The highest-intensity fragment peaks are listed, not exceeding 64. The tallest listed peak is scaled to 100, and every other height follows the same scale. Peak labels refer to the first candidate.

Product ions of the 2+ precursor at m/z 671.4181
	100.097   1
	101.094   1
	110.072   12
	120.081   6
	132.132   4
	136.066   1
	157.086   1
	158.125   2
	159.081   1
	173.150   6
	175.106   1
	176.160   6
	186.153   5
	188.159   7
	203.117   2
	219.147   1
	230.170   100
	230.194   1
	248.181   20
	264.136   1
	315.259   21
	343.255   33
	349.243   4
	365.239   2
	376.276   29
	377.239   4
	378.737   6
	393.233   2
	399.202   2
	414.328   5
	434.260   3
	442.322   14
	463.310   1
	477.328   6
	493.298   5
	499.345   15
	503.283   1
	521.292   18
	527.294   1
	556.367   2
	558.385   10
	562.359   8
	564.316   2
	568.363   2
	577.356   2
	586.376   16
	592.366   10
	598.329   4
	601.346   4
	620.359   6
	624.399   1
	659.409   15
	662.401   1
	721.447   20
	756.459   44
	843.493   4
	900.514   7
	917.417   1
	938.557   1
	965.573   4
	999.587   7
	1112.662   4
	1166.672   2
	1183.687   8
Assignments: [(376.276, "y1 +K(tmt)"), (562.359, "y2 +W"), (659.409, "y3 +P"), (756.459, "y4 +P"), (378.737, "y4(2+)"), (843.493, "y5 +S"), (900.514, "y6 +G"), (999.587, "y7 +V"), (343.255, "b1 +(tmt)-L"), (442.322, "b2 +V"), (499.345, "b3 +G"), (586.376, "b4 +S"), (568.363, "b4-H2O"), (315.259, "a1"), (414.328, "a2"), (558.385, "a4"), (230.170, "tag ion")]
Assignment: (tmt)-LVGSPPWK(tmt)
Match confidence: very strong
PTMs: a TMT 6/10/11-plex tag on the N-terminus and a TMT 6/10/11-plex tag on K8 | Formula: C59[13C]8H106N12[15N]2O14 | Bond coverage: 7 of 7 | Protein: RPA-interacting protein (RPAIN, Q86UA6) | Neutral mass: 1340.822 Da | Residues the ladder does not order: none

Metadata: Origin (species): Homo sapiens. Recorded for this sample: material: secretome (cell culture supernatant). Digestion of the proteins employed trypsin. Spectra were acquired on Q Exactive.